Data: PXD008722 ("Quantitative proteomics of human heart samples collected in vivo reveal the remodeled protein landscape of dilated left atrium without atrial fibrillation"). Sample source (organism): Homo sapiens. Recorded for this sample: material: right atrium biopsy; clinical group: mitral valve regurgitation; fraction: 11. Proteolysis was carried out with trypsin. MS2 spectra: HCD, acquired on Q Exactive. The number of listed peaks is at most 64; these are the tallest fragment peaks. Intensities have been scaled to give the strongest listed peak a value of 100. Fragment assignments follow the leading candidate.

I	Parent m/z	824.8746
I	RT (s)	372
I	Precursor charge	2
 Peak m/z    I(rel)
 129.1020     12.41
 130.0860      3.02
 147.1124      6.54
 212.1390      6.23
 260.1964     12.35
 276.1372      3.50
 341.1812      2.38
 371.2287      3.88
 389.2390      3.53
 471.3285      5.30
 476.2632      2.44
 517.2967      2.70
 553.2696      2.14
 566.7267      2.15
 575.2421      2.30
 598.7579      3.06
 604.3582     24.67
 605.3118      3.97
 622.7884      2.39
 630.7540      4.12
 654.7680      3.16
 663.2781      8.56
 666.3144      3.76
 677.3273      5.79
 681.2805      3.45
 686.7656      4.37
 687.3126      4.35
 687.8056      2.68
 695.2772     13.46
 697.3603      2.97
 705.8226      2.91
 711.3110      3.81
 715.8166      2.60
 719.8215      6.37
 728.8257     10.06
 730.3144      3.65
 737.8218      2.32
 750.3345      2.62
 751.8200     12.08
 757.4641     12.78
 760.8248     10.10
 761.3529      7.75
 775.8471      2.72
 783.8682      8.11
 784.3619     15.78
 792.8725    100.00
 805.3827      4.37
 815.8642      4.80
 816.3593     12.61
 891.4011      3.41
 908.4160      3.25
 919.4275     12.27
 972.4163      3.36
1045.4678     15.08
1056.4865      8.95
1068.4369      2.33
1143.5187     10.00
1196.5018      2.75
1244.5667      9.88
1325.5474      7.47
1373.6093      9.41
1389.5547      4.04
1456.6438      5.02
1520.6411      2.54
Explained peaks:
mz,ion
129.1020,y1-H2O
130.0860,y1-NH3
147.1124,y1
212.1390,b2-CH4SO
260.1964,y2
276.1372,b2
341.1812,b3-CH4SO
371.2287,y3-H2O
389.2390,y3
517.2967,y4
566.7267,b9 2+
575.2421,b5-H2O
622.7884,y10 2+
630.7540,b10 2+
666.3144,b6-CH4SO
677.3273,y5
686.7656,b11-NH3 2+
687.3126,y11 2+
695.2772,b11 2+
728.8257,y12-CH4SO 2+
730.3144,b6
751.8200,b12 2+
760.8248,y12 2+
792.8725,parent-CH4SO 2+
805.3827,y6
815.8642,parent-H2O 2+
816.3593,parent-NH3 2+
908.4160,b8-CH4SO
919.4275,y7
972.4163,b8
1056.4865,y8
1143.5187,y9
1196.5018,b10-CH4SO
1244.5667,y10
1325.5474,b11-CH4SO
1373.6093,y11
1389.5547,b11
1456.6438,y12-CH4SO
1520.6411,y12
ID: KM[Oxidation]ETSHNQC[Carbamidomethyl]QELK (confidence 99%)
Modifications: oxidation on M2 and carbamidomethylation on C9
Monoisotopic mass: 1647.7345 Da
Precursor error: +0.1 ppm
Source protein: CAP-Gly domain-containing linker protein 1 (CLIP1, P30622)
Taxon: Homo sapiens